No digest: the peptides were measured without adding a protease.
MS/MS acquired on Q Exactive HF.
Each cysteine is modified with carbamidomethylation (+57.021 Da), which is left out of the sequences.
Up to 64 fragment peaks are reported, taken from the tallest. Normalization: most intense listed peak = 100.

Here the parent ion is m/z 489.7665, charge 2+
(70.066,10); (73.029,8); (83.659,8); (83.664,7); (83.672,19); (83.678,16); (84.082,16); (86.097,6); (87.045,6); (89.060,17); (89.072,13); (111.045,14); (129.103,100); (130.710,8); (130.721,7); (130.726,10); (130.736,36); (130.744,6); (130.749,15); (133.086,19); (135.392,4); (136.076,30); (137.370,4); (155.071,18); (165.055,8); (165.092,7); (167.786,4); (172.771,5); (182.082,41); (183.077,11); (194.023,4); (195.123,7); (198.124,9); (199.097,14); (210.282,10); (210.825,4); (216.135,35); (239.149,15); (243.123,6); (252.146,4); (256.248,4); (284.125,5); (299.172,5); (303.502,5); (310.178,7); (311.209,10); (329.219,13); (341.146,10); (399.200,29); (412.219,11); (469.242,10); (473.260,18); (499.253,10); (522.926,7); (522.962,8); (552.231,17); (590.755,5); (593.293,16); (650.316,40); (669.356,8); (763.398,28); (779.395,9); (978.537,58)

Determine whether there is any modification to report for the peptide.
None to report.

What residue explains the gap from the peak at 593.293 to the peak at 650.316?
Delta = 57.023; match: glycine (G) (residue mass 57.021).

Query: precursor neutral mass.
The m/z less the proton mass (1.00728), all multiplied by 2, is 977.518 Da.

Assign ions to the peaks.
70.066 [P immonium] | 84.082 [K-17 immonium] | 86.097 [L/I immonium] | 136.076 [Y immonium] | 182.082 [y1] | 198.124 [b2-18] | 216.135 [b2] | 284.125 [int(PGE)] | 310.178 [y2] | 311.209 [b3-18] | 329.219 [b3] | 341.146 [int(GPGE)] | 412.219 [int(PGEK)] | 593.293 [y5] | 650.316 [y6] | 669.356 [b7] | 763.398 [y7]

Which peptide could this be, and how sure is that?
SKLGPGEKY (0.99)

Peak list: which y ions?
y1, y2, y5, y6 and y7.

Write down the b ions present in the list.
b2, b3 and b7.